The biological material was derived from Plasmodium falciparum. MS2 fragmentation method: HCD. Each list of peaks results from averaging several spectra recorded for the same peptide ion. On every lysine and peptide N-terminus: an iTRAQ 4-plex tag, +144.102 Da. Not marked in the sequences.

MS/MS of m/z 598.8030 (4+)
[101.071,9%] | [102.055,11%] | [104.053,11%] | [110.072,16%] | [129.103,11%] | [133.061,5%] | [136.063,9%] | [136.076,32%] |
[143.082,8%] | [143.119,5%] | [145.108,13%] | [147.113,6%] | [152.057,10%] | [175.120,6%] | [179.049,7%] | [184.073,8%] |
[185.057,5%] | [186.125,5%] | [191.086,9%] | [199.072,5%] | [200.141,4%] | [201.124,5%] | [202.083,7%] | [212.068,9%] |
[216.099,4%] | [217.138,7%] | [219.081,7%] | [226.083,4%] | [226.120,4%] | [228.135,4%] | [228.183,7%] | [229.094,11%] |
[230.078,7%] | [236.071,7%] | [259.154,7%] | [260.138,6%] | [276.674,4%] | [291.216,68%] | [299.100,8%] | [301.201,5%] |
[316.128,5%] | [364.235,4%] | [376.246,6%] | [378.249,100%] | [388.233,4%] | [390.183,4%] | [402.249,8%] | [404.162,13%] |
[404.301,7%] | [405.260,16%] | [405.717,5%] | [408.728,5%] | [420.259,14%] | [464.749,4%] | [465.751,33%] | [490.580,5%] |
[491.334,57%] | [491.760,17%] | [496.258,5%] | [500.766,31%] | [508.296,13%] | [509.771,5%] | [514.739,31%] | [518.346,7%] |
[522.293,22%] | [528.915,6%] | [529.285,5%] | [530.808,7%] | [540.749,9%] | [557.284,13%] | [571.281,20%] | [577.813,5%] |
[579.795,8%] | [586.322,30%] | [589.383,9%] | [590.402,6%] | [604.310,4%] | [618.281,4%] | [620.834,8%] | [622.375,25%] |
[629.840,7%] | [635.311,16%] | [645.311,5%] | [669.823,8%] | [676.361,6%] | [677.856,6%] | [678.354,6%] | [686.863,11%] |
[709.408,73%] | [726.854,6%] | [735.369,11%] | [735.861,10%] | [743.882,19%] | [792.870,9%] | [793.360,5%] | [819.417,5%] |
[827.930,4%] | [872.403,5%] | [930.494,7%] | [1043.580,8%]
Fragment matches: 291.216: y1; 378.249: y2; 491.334: y3; 622.375: y4; 709.408: y5; 259.154: b1; 514.739: b6^2; 571.281: b7^2; 635.311: b8^2; 792.870: b11^2; 408.728: b5-H3PO4^2; 930.494: b6-H3PO4; 465.751: b6-H3PO4^2; 1043.580: b7-H3PO4; 522.293: b7-H3PO4^2; 586.322: b8-H3PO4^2; 629.840: b9-H3PO4^2; 669.823: b9-H2O^2; 686.863: b10-H3PO4^2; 743.882: b11-H3PO4^2; 184.073: int SN-H2O; 191.086: int SM-CO; 200.141: int NI-CO; 201.124: int IS; 202.083: int SN; 216.099: int QS; 219.081: int SM; 228.135: int NI; 229.094: int NN; 316.128: int SNN; 101.071: immonium Q; 102.055: immonium E; 104.053: immonium M; 145.108: cleaved tag; 793.360: b11^2 13C
Candidate: NKSS(ph)ENIQSNNVSMISK
Est. probability: 0.55
Not ruled out: NKS(ph)SENIQSNNVSMISK 0.40
Same sequence; the site is what is uncertain.